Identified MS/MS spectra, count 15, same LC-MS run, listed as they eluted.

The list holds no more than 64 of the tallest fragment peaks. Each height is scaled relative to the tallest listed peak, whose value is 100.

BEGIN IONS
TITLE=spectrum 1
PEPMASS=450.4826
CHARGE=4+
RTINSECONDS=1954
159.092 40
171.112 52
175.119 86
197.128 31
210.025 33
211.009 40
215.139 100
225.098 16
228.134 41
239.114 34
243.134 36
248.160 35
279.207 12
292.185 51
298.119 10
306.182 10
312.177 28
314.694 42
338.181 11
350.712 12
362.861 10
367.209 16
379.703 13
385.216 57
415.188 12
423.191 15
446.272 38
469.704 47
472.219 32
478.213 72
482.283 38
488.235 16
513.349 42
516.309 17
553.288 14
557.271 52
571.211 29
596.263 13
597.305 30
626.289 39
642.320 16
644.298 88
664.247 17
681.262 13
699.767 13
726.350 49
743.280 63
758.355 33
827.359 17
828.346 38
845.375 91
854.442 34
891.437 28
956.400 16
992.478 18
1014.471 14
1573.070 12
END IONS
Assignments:
ion	m/z
y8	845.375
y6	644.298
y9-H2O²⁺	478.213
y3	385.216
y5	557.271
immonium W	159.092
y6-H2O	626.289
y8-NH3	828.346
y2	248.160
y8-H2O	827.359
y3-H2O	367.209
y9-NH3	956.400
y8²⁺	423.191
Peptide call: LKEWVAVQSNSGDHTK, 90%
Mass error: +0.2 ppm; Explained intensity: 31%; Taxon: Salmo salar

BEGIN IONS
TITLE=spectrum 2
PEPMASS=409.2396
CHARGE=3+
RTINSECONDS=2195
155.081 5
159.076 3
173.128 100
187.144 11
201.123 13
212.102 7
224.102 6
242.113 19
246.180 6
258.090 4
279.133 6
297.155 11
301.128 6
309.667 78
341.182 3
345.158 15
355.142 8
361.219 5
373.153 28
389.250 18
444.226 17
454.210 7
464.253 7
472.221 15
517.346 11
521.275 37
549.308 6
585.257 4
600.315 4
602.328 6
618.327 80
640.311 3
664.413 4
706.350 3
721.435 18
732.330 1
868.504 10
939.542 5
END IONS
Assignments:
ion	m/z
y6	721.435
y3	389.250
y4	517.346
y7	868.504
y10²⁺	549.308
y8	939.542
y6²⁺	361.219
y5	664.413
b4-NH3	341.182
Peptide call: KGTAFGFKTLR, 90%
Mass error: -0.8 ppm; Explained intensity: 14%

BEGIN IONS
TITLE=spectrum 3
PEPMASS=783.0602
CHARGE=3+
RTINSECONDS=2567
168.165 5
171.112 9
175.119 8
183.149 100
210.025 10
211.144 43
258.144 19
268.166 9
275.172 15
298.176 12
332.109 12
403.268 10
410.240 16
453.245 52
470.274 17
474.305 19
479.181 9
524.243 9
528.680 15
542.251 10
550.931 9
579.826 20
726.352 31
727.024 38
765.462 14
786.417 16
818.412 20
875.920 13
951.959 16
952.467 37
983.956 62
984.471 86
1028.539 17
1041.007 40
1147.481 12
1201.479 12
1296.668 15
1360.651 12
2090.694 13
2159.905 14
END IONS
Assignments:
ion	m/z
y18²⁺	983.956
y20³⁺	726.352
y15²⁺	818.412
y2-NH3	258.144
y4	474.305
y10	1028.539
y15-CH4SO²⁺	786.417
y18-CH4SO²⁺	951.959
y2	275.172
y16²⁺	875.920
int(PLS)	298.176
int(SED)	332.109
y13	1360.651
y3	403.268
b2	171.112
b3	268.166
Peptide call: VAPLSEDFKGQM[+15.9949]GPAAEEAKQK, 90%
Mass error: +2.6 ppm; Explained intensity: 33%

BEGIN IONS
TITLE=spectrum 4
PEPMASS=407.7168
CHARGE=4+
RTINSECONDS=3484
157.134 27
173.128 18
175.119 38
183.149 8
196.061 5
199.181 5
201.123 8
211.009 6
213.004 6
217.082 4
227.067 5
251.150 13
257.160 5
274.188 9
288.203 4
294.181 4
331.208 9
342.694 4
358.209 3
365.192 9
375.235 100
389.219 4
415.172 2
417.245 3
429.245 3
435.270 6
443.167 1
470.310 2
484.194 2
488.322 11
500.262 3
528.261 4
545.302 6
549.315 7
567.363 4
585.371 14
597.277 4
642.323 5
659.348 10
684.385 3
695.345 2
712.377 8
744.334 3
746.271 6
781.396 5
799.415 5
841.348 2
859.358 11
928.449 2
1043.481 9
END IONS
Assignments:
ion	m/z
y3	375.235
y1	175.119
a2	157.134
int(TV-CO)	173.128
y5	585.371
int(LH)	251.150
y4	488.322
b9	1043.481
int(LHN)	365.192
y2	274.188
b6	712.377
int(TV)	201.123
b5	549.315
b4	435.270
b7	799.415
b7-H2O	781.396
y2-NH3	257.160
y5-H2O	567.363
int(SE)	217.082
y3-NH3	358.209
a6	684.385
y4-H2O	470.310
b8	928.449
int(HNY)	415.172
b6-NH3	695.345
Peptide call: AILHNYSEDPITVR, 99%
Mass error: +0.9 ppm; Explained intensity: 72%

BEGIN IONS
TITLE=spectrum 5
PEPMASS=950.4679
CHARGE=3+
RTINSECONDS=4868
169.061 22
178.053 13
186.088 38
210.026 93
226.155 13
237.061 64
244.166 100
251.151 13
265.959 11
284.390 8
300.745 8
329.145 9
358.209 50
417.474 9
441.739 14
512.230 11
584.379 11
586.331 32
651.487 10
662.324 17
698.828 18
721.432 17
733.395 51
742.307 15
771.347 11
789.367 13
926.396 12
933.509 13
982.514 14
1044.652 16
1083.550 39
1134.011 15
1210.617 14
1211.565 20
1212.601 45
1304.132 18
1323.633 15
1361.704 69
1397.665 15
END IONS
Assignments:
ion	m/z
y2	244.166
y3	358.209
y10	1212.601
y9	1083.550
b2	186.088
b2-NH3	169.061
b12²⁺	698.828
y11-NH3²⁺	662.324
y6	721.432
y11-NH3	1323.633
y8	982.514
b7	789.367
y2-H2O	226.155
int(LH)	251.151
int(TC[+57.0215]HI)	512.230
y5	584.379
b7-H2O	771.347
Peptide call: GQSDC[+57.0215]KLHLELDLQETTC[+57.0215]HIINPK, 90%
Mass error: -1.0 ppm; Explained intensity: 46%; Taxon: Salmo salar

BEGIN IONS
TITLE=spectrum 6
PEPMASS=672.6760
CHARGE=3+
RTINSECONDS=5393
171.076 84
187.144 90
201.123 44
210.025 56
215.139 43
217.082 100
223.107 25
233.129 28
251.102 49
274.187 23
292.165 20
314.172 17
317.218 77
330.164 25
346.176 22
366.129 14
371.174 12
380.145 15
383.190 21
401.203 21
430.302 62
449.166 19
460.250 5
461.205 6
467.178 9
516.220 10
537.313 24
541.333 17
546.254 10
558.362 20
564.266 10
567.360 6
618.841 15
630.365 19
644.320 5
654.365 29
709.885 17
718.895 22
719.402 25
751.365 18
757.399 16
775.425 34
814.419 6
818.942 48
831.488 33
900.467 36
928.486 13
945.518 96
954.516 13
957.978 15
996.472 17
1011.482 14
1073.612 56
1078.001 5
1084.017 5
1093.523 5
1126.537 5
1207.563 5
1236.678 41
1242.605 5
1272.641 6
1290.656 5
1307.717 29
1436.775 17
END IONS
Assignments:
ion	m/z
b2	217.082
y8	945.518
y3	317.218
y4	430.302
y9	1073.612
int(YS)	251.102
y14²⁺	818.942
int(SL)	201.123
y10	1236.678
y15²⁺	900.467
y13²⁺	775.425
y11	1307.717
y11²⁺	654.365
int(YS-CO)	223.107
int(SLE)	330.164
y9²⁺	537.313
int(SLEA)	401.203
y5	558.362
int(YK)	292.165
b4-H2O	449.166
int(LEA)	314.172
y12-H2O²⁺	709.885
y12	1436.775
y5-NH3	541.333
y16²⁺	957.978
b3	380.145
y10²⁺	618.841
int(DYS)	366.129
y8-NH3	928.486
int(NC[+57.0215]LQ)	516.220
b4	467.178
Peptide call: TDYSLEAYKNC[+57.0215]LQIGLK, 99%
Mass error: +1.4 ppm; Explained intensity: 61%; Taxon: Salmo salar

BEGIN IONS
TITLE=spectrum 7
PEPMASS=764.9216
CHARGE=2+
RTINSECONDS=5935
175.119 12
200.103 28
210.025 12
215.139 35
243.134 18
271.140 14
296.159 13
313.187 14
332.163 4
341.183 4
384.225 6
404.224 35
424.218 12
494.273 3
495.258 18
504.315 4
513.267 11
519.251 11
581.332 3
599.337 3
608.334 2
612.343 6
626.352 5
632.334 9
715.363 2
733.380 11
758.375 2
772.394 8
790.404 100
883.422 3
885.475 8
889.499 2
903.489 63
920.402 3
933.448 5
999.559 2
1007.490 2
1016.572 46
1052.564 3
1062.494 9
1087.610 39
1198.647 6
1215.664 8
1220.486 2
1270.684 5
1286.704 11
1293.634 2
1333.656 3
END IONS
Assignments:
ion	m/z
y7	790.404
y8	903.489
y9	1016.572
y10	1087.610
a2	215.139
y3	404.224
int(AQ)	200.103
b2	243.134
b5-H2O	495.258
int(AQA)	271.140
int(IAQ)	313.187
b3-H2O	296.159
y1	175.119
b4-H2O	424.218
y6	733.380
y12	1286.704
b5	513.267
y4	519.251
y5	632.334
y8-H2O	885.475
y7-H2O	772.394
y11	1215.664
y11-NH3	1198.647
int(IAQA)	384.225
b6	626.352
y11-H2O²⁺	599.337
y11²⁺	608.334
Peptide call: EIAQALLGTLDTQR, 99%
Mass error: +1.9 ppm; Explained intensity: 87%; Taxon: Salmo salar

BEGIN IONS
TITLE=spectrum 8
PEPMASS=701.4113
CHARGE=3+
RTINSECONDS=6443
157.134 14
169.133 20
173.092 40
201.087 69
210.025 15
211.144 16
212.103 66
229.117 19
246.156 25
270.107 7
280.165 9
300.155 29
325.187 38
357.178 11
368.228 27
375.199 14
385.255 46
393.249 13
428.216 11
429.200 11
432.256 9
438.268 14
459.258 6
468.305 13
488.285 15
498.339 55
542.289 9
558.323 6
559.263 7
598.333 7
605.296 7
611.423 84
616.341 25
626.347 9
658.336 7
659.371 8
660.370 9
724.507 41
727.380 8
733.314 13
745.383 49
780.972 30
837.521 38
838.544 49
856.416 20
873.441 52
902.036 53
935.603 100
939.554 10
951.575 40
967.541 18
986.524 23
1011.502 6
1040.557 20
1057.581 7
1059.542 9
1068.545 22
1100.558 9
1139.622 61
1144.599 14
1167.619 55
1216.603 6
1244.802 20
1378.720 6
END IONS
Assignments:
ion	m/z
y8	935.603
y5	611.423
b2	201.087
int(PN)	212.103
a10	1139.622
y4	498.339
b10	1167.619
y15²⁺	902.036
y7	838.544
y3	385.255
y6	724.507
y16²⁺	951.575
a2	173.092
y14²⁺	837.521
int(PNI)	325.187
y13²⁺	780.972
b3	300.155
y3-NH3	368.228
b9	1068.545
y11	1244.802
a9	1040.557
int(EV)	229.117
int(PL)	211.144
int(PNII)	438.268
y8²⁺	468.305
b4	429.200
int(ELC[+57.0215]R)	559.263
b12	1378.720
Peptide call: AEVELC[+57.0215]RPLVPNIIIPIR, 99%
Mass error: +1.9 ppm; Explained intensity: 68%; Taxon: Salmo salar

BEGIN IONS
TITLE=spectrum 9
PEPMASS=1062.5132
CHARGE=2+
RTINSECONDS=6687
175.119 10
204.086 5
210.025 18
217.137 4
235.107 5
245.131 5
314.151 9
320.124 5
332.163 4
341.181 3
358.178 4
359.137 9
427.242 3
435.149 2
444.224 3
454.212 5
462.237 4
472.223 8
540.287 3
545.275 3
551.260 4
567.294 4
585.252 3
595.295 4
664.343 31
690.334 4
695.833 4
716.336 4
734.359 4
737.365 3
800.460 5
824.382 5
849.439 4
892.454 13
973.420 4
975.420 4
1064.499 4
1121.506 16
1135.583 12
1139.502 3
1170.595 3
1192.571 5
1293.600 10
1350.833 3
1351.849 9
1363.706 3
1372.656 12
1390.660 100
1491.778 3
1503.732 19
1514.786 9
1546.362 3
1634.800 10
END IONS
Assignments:
ion	m/z
y14	1390.660
y6	664.343
y15	1503.732
y11	1121.506
y8	892.454
y14-H2O	1372.656
y13	1293.600
y1	175.119
y16	1634.800
int(SIM-H2O)	314.151
b4-H2O	359.137
b5-H2O	472.223
y12	1192.571
int(IM)	245.131
y5	551.260
b7	734.359
int(IM-CO)	217.137
int(SIM)	332.163
y14²⁺	695.833
b7-H2O	716.336
y10	1064.499
Peptide call: MGTSIMLPTAGGDLDISSAMR, 99%
Mass error: +2.7 ppm; Explained intensity: 65%; Taxon: Salmo salar

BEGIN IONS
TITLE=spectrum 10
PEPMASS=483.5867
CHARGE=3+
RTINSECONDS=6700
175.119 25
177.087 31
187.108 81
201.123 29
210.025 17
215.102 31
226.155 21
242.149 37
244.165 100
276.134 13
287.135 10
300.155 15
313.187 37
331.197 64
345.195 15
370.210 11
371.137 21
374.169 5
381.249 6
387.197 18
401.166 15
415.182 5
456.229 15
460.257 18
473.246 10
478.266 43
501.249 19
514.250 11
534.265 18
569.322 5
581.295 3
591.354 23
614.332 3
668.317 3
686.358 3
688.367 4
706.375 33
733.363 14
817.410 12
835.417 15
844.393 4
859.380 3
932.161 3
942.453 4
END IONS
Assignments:
ion	m/z
y2	244.165
y3	331.197
y4	478.266
b2	242.149
b3	313.187
y6	706.375
y5	591.354
y2-H2O	226.155
b5	501.249
y4-H2O	460.257
y7	835.417
int(GLE)	300.155
y7-H2O	817.410
int(GLED)	415.182
y6-H2O	688.367
b6	614.332
Peptide call: LQAMGLEDLFSPK, 99%
Mass error: +0.1 ppm; Explained intensity: 52%; Taxon: Salmo salar

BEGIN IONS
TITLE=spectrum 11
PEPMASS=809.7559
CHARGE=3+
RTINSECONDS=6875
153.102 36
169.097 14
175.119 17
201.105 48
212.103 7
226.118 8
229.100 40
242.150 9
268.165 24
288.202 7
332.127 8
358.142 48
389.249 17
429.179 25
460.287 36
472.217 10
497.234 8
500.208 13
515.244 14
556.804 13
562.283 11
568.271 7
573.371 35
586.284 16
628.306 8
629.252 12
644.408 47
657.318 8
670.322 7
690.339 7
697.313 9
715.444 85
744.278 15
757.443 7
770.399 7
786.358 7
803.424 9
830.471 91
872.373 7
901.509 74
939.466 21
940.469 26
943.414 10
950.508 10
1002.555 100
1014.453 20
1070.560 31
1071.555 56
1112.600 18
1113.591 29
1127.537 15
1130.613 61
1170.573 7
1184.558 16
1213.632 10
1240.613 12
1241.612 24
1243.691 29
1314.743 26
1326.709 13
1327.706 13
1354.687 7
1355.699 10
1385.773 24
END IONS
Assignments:
ion	m/z
y10	1002.555
y8	830.471
y7	715.444
y9	901.509
y11	1130.613
int(PM-CO)	201.105
int(PME)	358.142
y6	644.408
int(PM)	229.100
y4	460.287
b2-H2O	153.102
y5	573.371
y12	1243.691
y11-NH3	1113.591
y13	1314.743
int(PMEA)	429.179
b3	268.165
y14	1385.773
y11-H2O	1112.600
y1	175.119
y3	389.249
b12	1184.558
y11-H2O²⁺	556.804
y19²⁺	950.508
int(IQ)	242.150
int(MEA)	332.127
b7	670.322
y2	288.202
y15²⁺	757.443
Peptide call: GLPMEAAEDKAAIQTADAALATLR, 99%
Mass error: -0.7 ppm; Explained intensity: 68%; Taxon: Salmo salar

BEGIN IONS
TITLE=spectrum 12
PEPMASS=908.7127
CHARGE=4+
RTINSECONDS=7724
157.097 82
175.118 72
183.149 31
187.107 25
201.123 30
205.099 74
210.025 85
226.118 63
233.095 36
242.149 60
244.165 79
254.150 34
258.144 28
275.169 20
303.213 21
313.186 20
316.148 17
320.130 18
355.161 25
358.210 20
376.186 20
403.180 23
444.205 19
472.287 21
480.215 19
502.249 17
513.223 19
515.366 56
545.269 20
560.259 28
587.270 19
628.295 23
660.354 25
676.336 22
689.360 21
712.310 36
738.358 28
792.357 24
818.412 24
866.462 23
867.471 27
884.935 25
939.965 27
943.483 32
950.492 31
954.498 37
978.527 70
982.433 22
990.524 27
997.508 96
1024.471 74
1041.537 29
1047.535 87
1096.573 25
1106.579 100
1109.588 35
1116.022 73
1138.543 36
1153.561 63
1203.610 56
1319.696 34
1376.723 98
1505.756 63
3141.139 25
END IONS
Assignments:
ion	m/z
y9	1106.579
y12	1376.723
y17²⁺	997.508
a2	205.099
b10	1024.471
y1	175.118
y8	978.527
y13	1505.756
y4	515.366
b7	712.310
b2	233.095
y11	1319.696
b11-H2O²⁺	560.259
y11²⁺	660.354
int(LSSD)	403.180
y15²⁺	866.462
int(PQLSSD)	628.295
y2	303.213
int(FDI)	376.186
int(PAHSS)	480.215
b3	320.130
int(SDI)	316.148
Peptide call: TMSPAHSSPQLSSDIVFDILEGNVQNSFDIVKR, 90%
Mass error: +6.3 ppm; Explained intensity: 41%; Taxon: Salmo salar

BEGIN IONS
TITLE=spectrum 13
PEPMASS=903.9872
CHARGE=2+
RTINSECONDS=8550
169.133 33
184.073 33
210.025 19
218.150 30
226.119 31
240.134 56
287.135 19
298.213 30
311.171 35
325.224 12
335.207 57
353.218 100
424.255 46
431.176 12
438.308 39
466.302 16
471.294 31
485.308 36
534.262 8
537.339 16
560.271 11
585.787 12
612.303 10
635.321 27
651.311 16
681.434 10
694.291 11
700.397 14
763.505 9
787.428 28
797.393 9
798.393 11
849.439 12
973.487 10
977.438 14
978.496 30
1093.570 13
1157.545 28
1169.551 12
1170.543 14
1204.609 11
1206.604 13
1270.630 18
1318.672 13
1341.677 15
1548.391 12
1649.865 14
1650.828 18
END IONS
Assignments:
ion	m/z
b3	353.218
b3-H2O	335.207
b2	240.134
a4	438.308
int(LLA)	298.213
y2	218.150
y10	1157.545
int(SQA)	287.135
y11	1270.630
b5	537.339
y6	651.311
b4	466.302
y12	1341.677
y7-CH4SO	700.397
a3	325.224
Peptide call: [-17.0265]-QKLLALYETISQAM[+15.9949]KA, 90%
Mass error: +0.1 ppm; Explained intensity: 43%

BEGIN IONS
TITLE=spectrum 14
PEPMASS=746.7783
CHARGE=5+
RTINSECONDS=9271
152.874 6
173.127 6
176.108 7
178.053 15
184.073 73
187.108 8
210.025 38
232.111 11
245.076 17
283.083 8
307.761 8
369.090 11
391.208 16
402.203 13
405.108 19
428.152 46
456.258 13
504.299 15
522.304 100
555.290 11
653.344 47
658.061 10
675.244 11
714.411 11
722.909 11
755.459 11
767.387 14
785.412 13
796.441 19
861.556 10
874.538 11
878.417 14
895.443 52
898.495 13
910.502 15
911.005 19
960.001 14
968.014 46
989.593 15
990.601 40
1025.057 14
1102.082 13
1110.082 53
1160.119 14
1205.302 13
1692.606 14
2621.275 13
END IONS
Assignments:
ion	m/z
b5	522.304
y20²⁺	1110.082
b8	895.443
b6	653.344
y17²⁺	968.014
y16²⁺ M+1	911.005
int(DEC[+57.0215])	405.108
y14²⁺	796.441
int(DE)	245.076
b4-H2O	391.208
b5-H2O	504.299
y16²⁺	910.502
b7	767.387
b8-NH3	878.417
y8	898.495
y7	785.412
y4	456.258
y13²⁺	722.909
Peptide call: HGITIMNQIDEC[+57.0215]VGNLDDLFGFLTKLSELHATK, 90%
Mass error: +0.2 ppm; Explained intensity: 51%; Taxon: Salmo salar

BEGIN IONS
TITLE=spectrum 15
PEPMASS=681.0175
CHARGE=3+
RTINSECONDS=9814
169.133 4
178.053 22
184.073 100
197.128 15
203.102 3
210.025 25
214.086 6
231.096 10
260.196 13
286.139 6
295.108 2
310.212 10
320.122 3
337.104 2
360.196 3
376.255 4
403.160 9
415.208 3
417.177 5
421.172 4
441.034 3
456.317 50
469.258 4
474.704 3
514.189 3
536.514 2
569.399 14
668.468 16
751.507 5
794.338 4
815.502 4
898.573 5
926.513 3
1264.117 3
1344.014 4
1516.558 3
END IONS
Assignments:
ion	m/z
y4	456.317
y6	668.468
y5	569.399
y2	260.196
int(VLP)	310.212
b4-H2O	403.160
int(LGD)	286.139
y7-CH4SO	751.507
y8-CH4SO	898.573
int(MLGD)	417.177
b7	794.338
y7	815.502
b4	421.172
b3	320.122
int(M[+15.9949]VL)	360.196
Peptide call: DGFTEMLGDLFM[+15.9949]VLPVIK, 90%
Mass error: -0.2 ppm; Explained intensity: 40%

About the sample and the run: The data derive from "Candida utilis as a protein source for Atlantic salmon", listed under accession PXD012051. The sample under study is from Salmo salar. Atlantic salmon were fed a fishmeal control diet or diets with soybean meal and/or Candida utilis yeast to study distal intestine responses and plasma proteome changes. Plasma from four fish per diet (fishmeal, soybean meal, soybean meal plus 200 g/kg C. utilis, fishmeal plus 200 g/kg C. utilis) was sampled after 30 days of feeding and analysed by label-free proteomics. Plasma diluted to 40 µg protein, in-solution trypsin digestion, ZipTip C18 cleanup; nanoLC on 50 cm Acclaim PepMap C18 coupled to Q Exactive, DDA top-10 HCD, label-free MS1 quantification with MaxQuant. Recorded for this sample: material: blood plasma. Protein digestion was performed with trypsin. Instrument = Q Exactive.